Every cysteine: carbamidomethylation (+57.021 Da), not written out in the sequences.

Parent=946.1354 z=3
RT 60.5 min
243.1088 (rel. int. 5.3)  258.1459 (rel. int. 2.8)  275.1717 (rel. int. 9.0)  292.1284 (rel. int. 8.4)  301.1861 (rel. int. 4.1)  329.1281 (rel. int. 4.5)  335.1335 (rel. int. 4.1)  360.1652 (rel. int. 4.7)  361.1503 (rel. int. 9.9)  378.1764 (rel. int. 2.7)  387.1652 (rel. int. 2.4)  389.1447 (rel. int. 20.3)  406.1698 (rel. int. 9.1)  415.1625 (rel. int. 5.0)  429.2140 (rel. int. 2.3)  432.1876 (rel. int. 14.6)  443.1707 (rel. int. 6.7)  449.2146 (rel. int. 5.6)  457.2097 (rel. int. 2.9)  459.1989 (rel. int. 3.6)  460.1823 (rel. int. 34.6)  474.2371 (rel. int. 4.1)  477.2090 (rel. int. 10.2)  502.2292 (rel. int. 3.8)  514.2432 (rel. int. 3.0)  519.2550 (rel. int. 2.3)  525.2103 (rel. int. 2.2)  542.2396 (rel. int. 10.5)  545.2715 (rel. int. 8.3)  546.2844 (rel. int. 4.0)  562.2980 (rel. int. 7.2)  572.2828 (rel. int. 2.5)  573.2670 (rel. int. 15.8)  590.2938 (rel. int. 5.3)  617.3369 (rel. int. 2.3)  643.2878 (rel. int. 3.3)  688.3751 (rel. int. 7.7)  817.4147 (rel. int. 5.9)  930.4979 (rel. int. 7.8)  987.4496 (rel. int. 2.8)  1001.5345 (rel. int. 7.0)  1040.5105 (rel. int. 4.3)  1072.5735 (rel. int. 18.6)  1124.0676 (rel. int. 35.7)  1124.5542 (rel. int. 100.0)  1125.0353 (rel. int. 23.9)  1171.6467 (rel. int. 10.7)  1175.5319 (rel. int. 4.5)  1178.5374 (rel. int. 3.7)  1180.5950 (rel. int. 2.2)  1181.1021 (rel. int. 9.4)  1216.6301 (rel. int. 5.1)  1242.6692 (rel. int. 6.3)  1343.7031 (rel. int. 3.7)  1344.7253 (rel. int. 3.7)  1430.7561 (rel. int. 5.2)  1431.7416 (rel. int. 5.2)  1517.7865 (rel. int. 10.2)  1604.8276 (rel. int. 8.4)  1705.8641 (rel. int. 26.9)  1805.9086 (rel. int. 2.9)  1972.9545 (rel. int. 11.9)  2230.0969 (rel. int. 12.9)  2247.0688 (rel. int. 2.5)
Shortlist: {"ANGYAIPACNVTSSSTAVAALEAARDQK": "almost certain, 98%"}
PTMs: only the fixed ones; Chemical formula: C118H194N36O43S; Precursor error: +0.8 ppm; Share of listed intensity explained: 57%; Cleavages seen: 17 of 27; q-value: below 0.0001; Order not fixed by the main ion series: A1-G3, P7-V11, S15-T16, A24-D26, Q27-K28
Peak identities:
- b3, 243.1088
- y2-NH3, 258.1459
- y2, 275.1717
- int GYA, 292.1284
- int PAC, 329.1281
- int NGY, 335.1335
- a4, 378.1764
- b4-NH3, 389.1447
- b4, 406.1698
- int PACN, 443.1707
- a5, 449.2146
- b5-H2O, 459.1989
- b5-NH3, 460.1823
- b5, 477.2090
- int PACNV, 542.2396
- a6, 562.2980
- b6-H2O, 572.2828
- b6-NH3, 573.2670
- b6, 590.2938
- y5, 617.3369
- int PACNVT, 643.2878
- y6, 688.3751
- y7, 817.4147
- y8, 930.4979
- y9, 1001.5345
- y10, 1072.5735
- y22++, 1124.0676
- y11, 1171.6467
- y23++, 1180.5950
- y12, 1242.6692
- y14, 1430.7561
- y15, 1517.7865
- y16, 1604.8276
- y17, 1705.8641
- y22-NH3, 2230.0969
- y22, 2247.0688

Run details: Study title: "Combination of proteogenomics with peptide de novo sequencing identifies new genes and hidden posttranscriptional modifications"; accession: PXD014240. The sample was prepared from Sordaria macrospora. Sample details: strain: R19027 (wild type); genotype: wild type; genome: PRJNA391581; material: mycelium; time: 7 days; medium: BMM liquid medium; method: trypsin digestion, pH 8. Digestion protease: trypsin.